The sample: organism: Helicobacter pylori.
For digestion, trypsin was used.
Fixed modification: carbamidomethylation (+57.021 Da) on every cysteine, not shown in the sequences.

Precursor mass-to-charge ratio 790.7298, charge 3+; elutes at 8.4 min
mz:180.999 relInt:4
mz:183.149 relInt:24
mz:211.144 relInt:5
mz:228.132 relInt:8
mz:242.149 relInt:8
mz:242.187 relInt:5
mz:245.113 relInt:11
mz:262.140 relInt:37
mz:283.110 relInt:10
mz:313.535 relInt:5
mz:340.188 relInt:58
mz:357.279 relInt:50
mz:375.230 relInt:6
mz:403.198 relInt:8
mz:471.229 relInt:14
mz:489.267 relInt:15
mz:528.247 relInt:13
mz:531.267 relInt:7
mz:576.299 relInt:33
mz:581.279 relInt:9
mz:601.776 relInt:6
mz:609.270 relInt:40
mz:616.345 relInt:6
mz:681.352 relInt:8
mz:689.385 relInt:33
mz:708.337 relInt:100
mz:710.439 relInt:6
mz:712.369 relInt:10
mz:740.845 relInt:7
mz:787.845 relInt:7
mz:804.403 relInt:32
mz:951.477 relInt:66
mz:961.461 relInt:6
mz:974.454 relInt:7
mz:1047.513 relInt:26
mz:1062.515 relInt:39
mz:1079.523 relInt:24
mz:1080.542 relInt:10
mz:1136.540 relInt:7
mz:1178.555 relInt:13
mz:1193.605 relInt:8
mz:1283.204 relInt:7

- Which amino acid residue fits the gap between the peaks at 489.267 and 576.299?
  The spacing comes out at 87.032. That corresponds to serine (S), residue mass 87.032.

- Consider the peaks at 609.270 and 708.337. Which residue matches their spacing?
  Measured gap 99.067 versus residue mass 99.068: a match to valine (V).

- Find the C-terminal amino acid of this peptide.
  D, that is, aspartate.

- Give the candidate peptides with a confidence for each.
  M(+15.99)YQGIVPIEMLQFDISNLKD [99%]

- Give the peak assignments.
  262.14 -> y_2, 489.27 -> y_4, 576.30 -> y_5, 689.39 -> y_6, 804.40 -> y_7, 951.48 -> y_8, 609.27 -> b_5, 708.34 -> b_6, 1047.51 -> b_9, 1178.56 -> b_10, 245.11 -> y_2-NH3, 1062.52 -> y_9-NH3, 531.27 -> y_9-H2O 2+, 283.11 -> a_2, 183.15 -> int. PI-CO, 211.14 -> int. PI, 228.13 -> int. NL, 242.15 -> int. LQ, 242.19 -> int. LK, 340.19 -> int. PIE, 471.23 -> int. PIEM, 712.37 -> int. PIEMLQ

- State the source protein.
  Lipoprotein (BB432_05075, A0AAX0RI29, Helicobacter pylori), residues 166 to 185 (shared; other genes: 15).

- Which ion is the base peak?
  That peak, m/z 708.337, is b_6: the first 6 residues (MYQGIV), charge 1+.

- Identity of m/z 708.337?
  The peak at m/z 708.337 belongs to b_6, i.e. the first 6 residues (MYQGIV), charge 1+.